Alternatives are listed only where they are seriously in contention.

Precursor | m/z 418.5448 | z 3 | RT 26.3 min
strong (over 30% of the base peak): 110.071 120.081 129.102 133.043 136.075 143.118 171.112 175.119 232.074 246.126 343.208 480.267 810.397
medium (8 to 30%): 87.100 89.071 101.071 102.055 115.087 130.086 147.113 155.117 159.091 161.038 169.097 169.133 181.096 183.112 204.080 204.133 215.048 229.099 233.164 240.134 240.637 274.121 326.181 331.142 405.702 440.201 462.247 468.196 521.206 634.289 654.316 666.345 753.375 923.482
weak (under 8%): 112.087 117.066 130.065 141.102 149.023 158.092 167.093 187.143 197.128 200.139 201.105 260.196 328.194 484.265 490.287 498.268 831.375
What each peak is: 110.071 [imm H], 112.087 [imm R-NH3], 133.043 [imm C(cam)], 141.102 [PA-CO internal], 143.118 [a(2)], 158.092 [y(1)-NH3], 159.091 [imm W], 169.097 [PA internal], 171.112 [b(2)], 175.119 [y(1)], 204.080 [AC(cam)-CO internal], 232.074 [AC(cam) internal], 240.637 [y(4)²⁺], 246.126 [C(cam)I-CO internal], 274.121 [C(cam)I internal], 326.181 [y(3)-NH3], 331.142 [b(3)], 343.208 [y(3)], 405.702 [y(7)²⁺], 462.247 [y(8)²⁺], 468.196 [GSWH internal], 480.267 [y(4)], 666.345 [y(5)], 753.375 [y(6)], 810.397 [y(7)], 923.482 [y(8)]
Candidates, best first:
1) VAC(cam)IGSWHPAR (0.99)
Mods: carbamidomethylation on C3; Molecular formula: C55H84N18O14S; Theoretical neutral mass: 1252.6135 Da; Matched intensity: 59%; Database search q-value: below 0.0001; Protein: 60S ribosomal protein L3 (PHATR_13361, B5Y405); Location: 249-259; Protein's organism: Phaeodactylum tricornutum; Stretches of unproven order: V1-A2, P9-A10

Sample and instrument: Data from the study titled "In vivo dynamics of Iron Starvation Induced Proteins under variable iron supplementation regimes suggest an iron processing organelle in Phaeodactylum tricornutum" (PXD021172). Organism: Phaeodactylum tricornutum. Recorded for this sample: material: cells. Proteolysis was carried out with trypsin. For these measurements the instrument was Q Exactive Plus.